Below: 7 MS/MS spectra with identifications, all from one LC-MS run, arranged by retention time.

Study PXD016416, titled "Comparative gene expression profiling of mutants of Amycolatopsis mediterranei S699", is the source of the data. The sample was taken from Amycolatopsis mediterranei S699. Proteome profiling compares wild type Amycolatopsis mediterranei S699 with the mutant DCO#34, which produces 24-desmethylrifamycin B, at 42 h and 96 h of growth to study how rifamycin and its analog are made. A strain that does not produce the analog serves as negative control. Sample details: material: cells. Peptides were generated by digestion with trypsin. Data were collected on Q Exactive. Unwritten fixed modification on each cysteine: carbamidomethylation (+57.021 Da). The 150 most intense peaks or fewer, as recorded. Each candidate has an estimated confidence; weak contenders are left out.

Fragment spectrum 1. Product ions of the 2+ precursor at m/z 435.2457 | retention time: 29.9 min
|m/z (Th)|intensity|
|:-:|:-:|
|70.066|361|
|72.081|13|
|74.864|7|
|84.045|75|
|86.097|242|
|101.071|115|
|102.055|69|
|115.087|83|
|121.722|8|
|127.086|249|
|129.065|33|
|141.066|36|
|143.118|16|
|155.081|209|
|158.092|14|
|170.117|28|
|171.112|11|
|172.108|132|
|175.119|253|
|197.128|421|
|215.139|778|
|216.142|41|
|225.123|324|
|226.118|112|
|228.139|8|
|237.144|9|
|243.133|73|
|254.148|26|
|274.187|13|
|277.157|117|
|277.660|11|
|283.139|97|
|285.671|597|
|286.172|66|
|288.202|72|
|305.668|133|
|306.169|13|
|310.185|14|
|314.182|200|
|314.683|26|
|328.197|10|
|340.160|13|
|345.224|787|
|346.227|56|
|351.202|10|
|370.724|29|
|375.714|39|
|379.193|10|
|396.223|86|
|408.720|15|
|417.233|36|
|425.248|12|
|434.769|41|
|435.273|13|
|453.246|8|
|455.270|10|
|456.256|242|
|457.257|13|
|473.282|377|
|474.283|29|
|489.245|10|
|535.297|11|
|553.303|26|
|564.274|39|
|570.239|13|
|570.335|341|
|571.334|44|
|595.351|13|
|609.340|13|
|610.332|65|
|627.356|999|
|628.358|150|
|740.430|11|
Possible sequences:
- ELGPQGIR - 0.99
Share of listed intensity explained: 88% | Bonds covered: 7 of 7 | Species: Amycolatopsis mediterranei
Fragment ions: {"70.066": "imm(P)", "84.045": "imm(E-H2O)", "86.097": "imm(L/I)", "101.071": "imm(Q)", "102.055": "a1", "127.086": "GP-CO internal", "143.118": "LG-CO internal", "155.081": "GP internal", "158.092": "y1-NH3", "171.112": "LG internal", "175.119": "y1", "215.139": "a2", "216.142": "a2 iso1", "225.123": "b2-H2O", "226.118": "PQ internal", "237.144": "y4++", "243.133": "b2", "277.157": "y5-NH3++", "277.660": "y5-NH3++ iso1", "283.139": "GPQ internal", "285.671": "y5++", "286.172": "y5++ iso1", "288.202": "y2", "305.668": "y6-NH3++", "306.169": "y6-NH3++ iso1", "314.182": "y6++", "314.683": "y6++ iso1", "328.197": "y3-NH3", "340.160": "GPQG internal", "345.224": "y3", "346.227": "y3 iso1", "370.724": "y7++", "379.193": "b4-H2O", "396.223": "LGPQ internal", "455.270": "y4-H2O", "456.256": "y4-NH3", "457.257": "y4-NH3 iso1", "473.282": "y4", "474.283": "y4 iso1", "553.303": "y5-NH3", "564.274": "b6-H2O", "570.335": "y5", "571.334": "y5 iso1", "610.332": "y6-NH3", "627.356": "y6", "628.358": "y6 iso1"}

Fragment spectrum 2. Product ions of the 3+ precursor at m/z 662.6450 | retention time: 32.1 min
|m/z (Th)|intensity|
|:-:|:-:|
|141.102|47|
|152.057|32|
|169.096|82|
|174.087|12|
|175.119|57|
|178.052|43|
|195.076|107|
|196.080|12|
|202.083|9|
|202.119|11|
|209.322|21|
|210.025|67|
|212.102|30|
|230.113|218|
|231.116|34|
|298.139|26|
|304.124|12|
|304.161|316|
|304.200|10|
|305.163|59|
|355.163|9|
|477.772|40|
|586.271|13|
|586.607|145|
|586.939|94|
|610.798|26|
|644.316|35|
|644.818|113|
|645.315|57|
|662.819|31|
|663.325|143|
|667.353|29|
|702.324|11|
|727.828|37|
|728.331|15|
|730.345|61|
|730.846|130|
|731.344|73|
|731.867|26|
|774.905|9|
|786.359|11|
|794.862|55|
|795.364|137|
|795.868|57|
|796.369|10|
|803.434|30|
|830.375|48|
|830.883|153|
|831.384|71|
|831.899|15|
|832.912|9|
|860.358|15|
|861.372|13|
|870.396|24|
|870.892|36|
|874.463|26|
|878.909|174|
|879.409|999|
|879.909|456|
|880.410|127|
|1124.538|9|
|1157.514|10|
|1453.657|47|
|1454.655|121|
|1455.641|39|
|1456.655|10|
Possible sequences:
- TQPAEGDSAIRPEASGDER - 0.90
Share of listed intensity explained: 24% | Bonds covered: 7 of 18 | Species: Amycolatopsis mediterranei
Fragment ions: {"175.119": "y1", "202.119": "a2", "212.102": "b2-H2O", "230.113": "b2", "231.116": "b2 iso1", "298.139": "PAE internal", "304.161": "y2", "305.163": "y2 iso1", "355.163": "PAEG internal", "586.271": "y17+++", "644.316": "y12++", "730.345": "y14++", "794.862": "y15++", "830.375": "y16++", "870.396": "y17-NH3++", "870.892": "y17-NH3++ iso1", "878.909": "y17++"}

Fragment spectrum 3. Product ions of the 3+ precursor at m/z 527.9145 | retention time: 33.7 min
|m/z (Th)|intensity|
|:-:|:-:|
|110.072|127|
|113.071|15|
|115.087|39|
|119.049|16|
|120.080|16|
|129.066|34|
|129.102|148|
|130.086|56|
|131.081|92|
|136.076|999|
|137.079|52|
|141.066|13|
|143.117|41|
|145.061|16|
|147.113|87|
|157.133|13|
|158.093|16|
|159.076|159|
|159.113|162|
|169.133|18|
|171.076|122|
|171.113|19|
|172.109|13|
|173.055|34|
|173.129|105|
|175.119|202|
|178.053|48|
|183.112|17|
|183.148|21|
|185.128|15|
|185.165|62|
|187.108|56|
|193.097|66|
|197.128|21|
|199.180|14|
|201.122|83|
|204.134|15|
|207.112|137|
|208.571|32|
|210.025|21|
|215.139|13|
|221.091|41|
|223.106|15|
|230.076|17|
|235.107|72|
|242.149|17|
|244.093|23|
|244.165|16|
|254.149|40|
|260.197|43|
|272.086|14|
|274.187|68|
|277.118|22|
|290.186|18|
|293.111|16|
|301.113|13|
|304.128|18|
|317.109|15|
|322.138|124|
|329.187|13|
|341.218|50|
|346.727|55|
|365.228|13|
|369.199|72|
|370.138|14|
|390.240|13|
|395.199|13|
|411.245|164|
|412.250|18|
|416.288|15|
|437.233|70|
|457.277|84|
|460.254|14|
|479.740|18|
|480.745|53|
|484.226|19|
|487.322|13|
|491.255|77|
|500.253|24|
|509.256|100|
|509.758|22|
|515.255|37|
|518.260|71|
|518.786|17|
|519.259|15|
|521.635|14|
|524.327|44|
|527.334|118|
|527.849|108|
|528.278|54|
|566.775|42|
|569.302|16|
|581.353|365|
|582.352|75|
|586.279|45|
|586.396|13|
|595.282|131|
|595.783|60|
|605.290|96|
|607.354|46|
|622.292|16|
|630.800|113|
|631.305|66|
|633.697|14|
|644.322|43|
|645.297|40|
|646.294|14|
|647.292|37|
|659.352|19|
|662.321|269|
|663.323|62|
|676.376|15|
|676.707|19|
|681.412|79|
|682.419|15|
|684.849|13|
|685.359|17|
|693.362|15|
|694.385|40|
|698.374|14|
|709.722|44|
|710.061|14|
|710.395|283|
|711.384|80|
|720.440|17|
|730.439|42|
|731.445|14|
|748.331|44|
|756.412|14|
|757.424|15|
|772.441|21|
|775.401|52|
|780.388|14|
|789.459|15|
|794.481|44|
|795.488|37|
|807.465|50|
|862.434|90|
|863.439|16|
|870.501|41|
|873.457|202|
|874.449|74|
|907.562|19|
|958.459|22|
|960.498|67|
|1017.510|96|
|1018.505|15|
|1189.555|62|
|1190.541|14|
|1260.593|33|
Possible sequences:
- TGYAGDGSYEGLHVR - 0.99
Share of listed intensity explained: 53% | Bonds covered: 13 of 14 | Species: Amycolatopsis mediterranei
Fragment ions: {"110.072": "imm(H)", "129.066": "AG internal", "131.081": "a2", "136.076": "imm(Y)", "137.079": "imm(Y) iso1", "141.066": "b2-H2O", "143.117": "GL-CO internal", "145.061": "GS internal", "158.093": "y1-NH3", "159.076": "b2", "171.113": "GL internal", "173.055": "GD internal", "175.119": "y1", "193.097": "GY-CO internal", "207.112": "YA-CO internal", "221.091": "GY internal", "230.076": "GDG internal", "235.107": "YA internal", "244.093": "AGD internal", "274.187": "y2", "293.111": "YE internal", "301.113": "AGDG internal", "304.128": "b3-H2O", "317.109": "GDGS internal", "322.138": "b3", "411.245": "y3", "412.250": "y3 iso1", "437.233": "y7++", "480.745": "y8++", "500.253": "y9-H2O++", "509.256": "y9++", "509.758": "y9++ iso1", "524.327": "y4", "566.775": "y10++", "581.353": "y5", "582.352": "y5 iso1", "586.279": "y11-H2O++", "595.282": "y11++", "595.783": "y11++ iso1", "622.292": "y12-NH3++", "630.800": "y12++", "631.305": "y12++ iso1", "693.362": "y6-NH3", "710.395": "y6", "873.457": "y7", "960.498": "y8", "1017.510": "y9", "1018.505": "y9 iso1", "1189.555": "y11", "1260.593": "y12"}

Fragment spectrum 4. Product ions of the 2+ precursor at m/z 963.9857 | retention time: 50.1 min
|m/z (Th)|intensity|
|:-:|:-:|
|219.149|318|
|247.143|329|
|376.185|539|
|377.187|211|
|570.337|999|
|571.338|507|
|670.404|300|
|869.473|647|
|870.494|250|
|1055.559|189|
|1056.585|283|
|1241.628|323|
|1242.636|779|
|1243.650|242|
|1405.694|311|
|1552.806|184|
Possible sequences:
- FVEFYGESVAEVPLANR - 0.90
Share of listed intensity explained: 60% | Bonds covered: 5 of 16 | Species: Amycolatopsis mediterranei
Fragment ions: {"219.149": "a2", "247.143": "b2", "376.185": "b3", "377.187": "b3 iso1", "570.337": "y5", "571.338": "y5 iso1", "869.473": "y8", "1241.628": "y12"}

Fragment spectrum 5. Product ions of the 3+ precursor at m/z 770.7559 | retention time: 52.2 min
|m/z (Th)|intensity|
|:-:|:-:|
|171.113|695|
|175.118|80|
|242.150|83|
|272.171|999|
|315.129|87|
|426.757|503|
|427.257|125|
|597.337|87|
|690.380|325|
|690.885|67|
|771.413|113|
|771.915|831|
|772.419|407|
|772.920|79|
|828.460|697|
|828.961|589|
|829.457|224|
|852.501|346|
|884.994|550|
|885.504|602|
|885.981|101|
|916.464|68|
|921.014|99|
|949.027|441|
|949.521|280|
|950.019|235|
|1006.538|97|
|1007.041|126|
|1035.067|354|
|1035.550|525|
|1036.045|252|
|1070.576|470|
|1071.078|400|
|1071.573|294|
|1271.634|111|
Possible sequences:
- VAAGDGALLYAEVLDVRPVEPR - 0.99
Share of listed intensity explained: 72% | Bonds covered: 11 of 21 | Species: Amycolatopsis mediterranei
Fragment ions: {"171.113": "b2", "175.118": "y1", "242.150": "b3", "272.171": "y2", "315.129": "AAGD internal", "426.757": "y7++", "427.257": "VLDV internal", "597.337": "y5", "690.380": "y12++", "690.885": "y12++ iso1", "828.460": "y14++", "828.961": "y14++ iso1", "829.457": "y14++ iso2", "852.501": "y7", "884.994": "y15++", "949.027": "y17++", "949.521": "y17++ iso1", "950.019": "y17++ iso2", "1006.538": "y18++", "1007.041": "y18++ iso1", "1035.067": "y19++", "1070.576": "y20++", "1071.078": "y20++ iso1", "1071.573": "y20++ iso2"}

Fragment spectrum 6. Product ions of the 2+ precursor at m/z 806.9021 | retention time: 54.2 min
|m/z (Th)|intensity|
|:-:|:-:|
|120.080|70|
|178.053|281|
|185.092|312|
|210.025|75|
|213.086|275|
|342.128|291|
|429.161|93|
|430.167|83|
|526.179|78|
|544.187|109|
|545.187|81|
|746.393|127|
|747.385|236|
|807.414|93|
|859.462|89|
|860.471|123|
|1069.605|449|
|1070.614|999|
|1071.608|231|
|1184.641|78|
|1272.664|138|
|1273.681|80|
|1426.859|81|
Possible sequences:
- DPESDPLLNLTGWR - 0.90
Share of listed intensity explained: 42% | Bonds covered: 5 of 13 | Species: Amycolatopsis mediterranei
Fragment ions: {"185.092": "a2", "213.086": "b2", "342.128": "b3", "429.161": "b4", "526.179": "b5-H2O", "544.187": "b5", "545.187": "b5 iso1", "746.393": "y6", "1069.605": "y9", "1184.641": "y10"}

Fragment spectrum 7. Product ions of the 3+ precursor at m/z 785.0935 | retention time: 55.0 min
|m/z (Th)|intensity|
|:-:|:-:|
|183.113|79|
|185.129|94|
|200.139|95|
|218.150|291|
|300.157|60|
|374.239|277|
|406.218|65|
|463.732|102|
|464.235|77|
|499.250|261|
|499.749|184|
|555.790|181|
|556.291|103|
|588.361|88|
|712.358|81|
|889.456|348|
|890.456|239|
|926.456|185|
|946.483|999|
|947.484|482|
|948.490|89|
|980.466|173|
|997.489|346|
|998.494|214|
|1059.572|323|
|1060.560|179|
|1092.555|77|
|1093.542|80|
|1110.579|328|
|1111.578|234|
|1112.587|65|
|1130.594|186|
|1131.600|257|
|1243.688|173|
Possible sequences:
- QVLADQGVDALIAIGGEDTLGVAK - 0.90
Share of listed intensity explained: 82% | Bonds covered: 11 of 23 | Species: Amycolatopsis mediterranei
Fragment ions: {"185.129": "LA internal", "200.139": "a2", "218.150": "y2", "300.157": "LAD internal", "374.239": "y4", "588.361": "y6", "712.358": "b7", "889.456": "y9", "890.456": "y9 iso1", "926.456": "b9", "946.483": "y10", "947.484": "y10 iso1", "948.490": "y10 iso2", "980.466": "b10-NH3", "997.489": "b10", "998.494": "b10 iso1", "1059.572": "y11", "1092.555": "b11-H2O", "1093.542": "b11-NH3", "1110.579": "b11", "1111.578": "b11 iso1", "1112.587": "b11 iso2", "1130.594": "y12", "1131.600": "y12 iso1", "1243.688": "y13"}